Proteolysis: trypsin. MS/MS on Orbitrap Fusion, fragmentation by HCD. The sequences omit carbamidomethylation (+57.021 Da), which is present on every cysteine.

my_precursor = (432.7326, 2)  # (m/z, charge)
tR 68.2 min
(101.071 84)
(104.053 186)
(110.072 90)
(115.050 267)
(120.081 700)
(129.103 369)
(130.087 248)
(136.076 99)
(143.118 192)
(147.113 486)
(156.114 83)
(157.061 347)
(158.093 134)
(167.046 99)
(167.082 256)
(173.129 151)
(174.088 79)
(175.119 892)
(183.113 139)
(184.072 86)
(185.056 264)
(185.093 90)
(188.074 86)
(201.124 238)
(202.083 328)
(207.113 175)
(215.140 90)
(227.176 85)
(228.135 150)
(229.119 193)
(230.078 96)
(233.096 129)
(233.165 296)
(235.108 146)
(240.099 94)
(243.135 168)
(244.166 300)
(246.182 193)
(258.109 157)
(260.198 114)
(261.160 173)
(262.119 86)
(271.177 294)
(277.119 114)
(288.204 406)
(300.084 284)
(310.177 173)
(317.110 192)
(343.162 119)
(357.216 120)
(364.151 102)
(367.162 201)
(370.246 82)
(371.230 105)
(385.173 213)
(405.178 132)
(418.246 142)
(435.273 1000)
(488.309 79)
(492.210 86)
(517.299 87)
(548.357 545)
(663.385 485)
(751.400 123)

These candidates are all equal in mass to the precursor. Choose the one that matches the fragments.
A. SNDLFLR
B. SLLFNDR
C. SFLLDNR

Selected: A, SNDLFLR.

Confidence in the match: 0.99
Identified fragments: y1 175.119, y2 288.204, y3 435.273, y4 548.357, y5 663.385, b2 202.083, b3 317.110, y1-NH3 158.093, y2-NH3 271.177, y3-NH3 418.246, b2-H2O 184.072, b2-NH3 185.056, b3-NH3 300.084, a2 174.088, internal DL-CO 201.124, internal DL 229.119, internal ND 230.078, internal LF-CO 233.165, internal LF 261.160, internal NDL 343.162, immonium F 120.081